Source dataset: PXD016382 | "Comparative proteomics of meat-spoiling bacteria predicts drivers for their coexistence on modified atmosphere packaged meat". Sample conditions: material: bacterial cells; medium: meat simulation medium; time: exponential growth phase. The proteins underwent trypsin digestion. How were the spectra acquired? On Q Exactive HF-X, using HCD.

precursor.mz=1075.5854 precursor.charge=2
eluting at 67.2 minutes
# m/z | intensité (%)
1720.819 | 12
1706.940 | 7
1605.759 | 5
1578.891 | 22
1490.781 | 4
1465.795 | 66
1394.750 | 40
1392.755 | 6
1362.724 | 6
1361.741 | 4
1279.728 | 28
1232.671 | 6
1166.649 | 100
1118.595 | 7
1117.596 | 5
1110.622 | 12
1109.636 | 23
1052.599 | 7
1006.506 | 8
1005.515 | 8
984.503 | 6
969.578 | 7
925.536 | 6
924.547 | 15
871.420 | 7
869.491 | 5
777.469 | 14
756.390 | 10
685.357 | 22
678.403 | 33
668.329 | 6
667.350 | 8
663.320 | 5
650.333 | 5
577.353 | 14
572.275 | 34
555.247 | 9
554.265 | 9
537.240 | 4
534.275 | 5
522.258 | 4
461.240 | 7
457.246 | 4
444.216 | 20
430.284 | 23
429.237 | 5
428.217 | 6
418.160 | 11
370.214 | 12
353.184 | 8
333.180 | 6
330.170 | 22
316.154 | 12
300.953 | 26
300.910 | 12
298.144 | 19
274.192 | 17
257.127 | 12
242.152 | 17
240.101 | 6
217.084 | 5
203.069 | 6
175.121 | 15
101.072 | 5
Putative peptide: DSLQQIADLGGQFVTFGVVR
Estimated probability: 99%
Also possible: n/a
Modified residues: none
Calculated monoisotopic mass: 2149.1168 Da
Precursor error: +18.4 ppm
Cleavages seen: 17 of 19
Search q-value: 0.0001
Fragment ions: 101.072 -> immonium Q, 175.121 -> y1+, 203.069 -> b2+, 242.152 -> internal LQ, 257.127 -> internal QQ, 274.192 -> y2+, 298.144 -> b3-H2O+, 316.154 -> b3+, 370.214 -> internal LQQ, 428.217 -> internal QIAD, 430.284 -> y4+, 444.216 -> b4+, 457.246 -> internal SLQQ, 554.265 -> b5-H2O+, 555.247 -> b5-NH3+, 572.275 -> b5+, 577.353 -> y5+, 667.350 -> b6-H2O+, 668.329 -> b6-NH3+, 678.403 -> y6+, 685.357 -> b6+, 756.390 -> b7+, 777.469 -> y7+, 871.420 -> b8+, 924.547 -> y8+, 984.503 -> b9+, 1052.599 -> y9+, 1109.636 -> y10+, 1166.649 -> y11+, 1279.728 -> y12+, 1394.750 -> y13+, 1465.795 -> y14+, 1578.891 -> y15+, 1706.940 -> y16+